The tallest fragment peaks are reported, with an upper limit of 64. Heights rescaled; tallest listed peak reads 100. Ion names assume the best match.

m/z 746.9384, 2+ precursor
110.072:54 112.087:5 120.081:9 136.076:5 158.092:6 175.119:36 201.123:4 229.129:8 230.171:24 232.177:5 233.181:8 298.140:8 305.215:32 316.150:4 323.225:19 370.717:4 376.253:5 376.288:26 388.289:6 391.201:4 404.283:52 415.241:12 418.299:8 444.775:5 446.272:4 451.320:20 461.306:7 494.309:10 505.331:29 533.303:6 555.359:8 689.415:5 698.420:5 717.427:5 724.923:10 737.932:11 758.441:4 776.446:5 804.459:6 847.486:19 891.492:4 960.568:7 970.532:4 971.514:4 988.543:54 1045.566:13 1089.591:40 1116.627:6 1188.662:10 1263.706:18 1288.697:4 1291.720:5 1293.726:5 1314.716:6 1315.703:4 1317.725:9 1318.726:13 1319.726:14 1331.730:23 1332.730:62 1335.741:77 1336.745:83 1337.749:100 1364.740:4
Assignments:
y1+ 175.12
y4+ 446.27
y5+ 533.30
y7+ 717.43
y8+ 804.46
y9+ 891.49
y10+ 988.54
y11+ 1089.59
b1+ 404.28
b2+ 505.33
b4+ 689.42
b5+ 776.45
b6+ 847.49
b7+ 960.57
y1-NH3+ 158.09
y2-NH3+ 229.13
y10-H2O+ 970.53
y10-NH3+ 971.51
b5-H2O+ 758.44
b9-H2O+ 1116.63
a1+ 376.29
precursor-H2O++ 737.93
Imm-R-NH3 112.09
intact tag 305.22
Possible identities:
- (+304.21)-VTPSSAISSIAR (0.99)
Modifications: a TMTpro tag on the N-terminus
Formula: C58[13C]7H114N16[15N]2O21
Calculated mass: 1491.8581 Da
Precursor mass error: +2.7 ppm
Share of listed intensity explained: 35%
Protein's organism: Homo sapiens
Precursor neutral mass: 1491.862 Da
Order not fixed by the main ion series: S9-A11

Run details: Proteolytic enzyme: trypsin. Fragmented using HCD.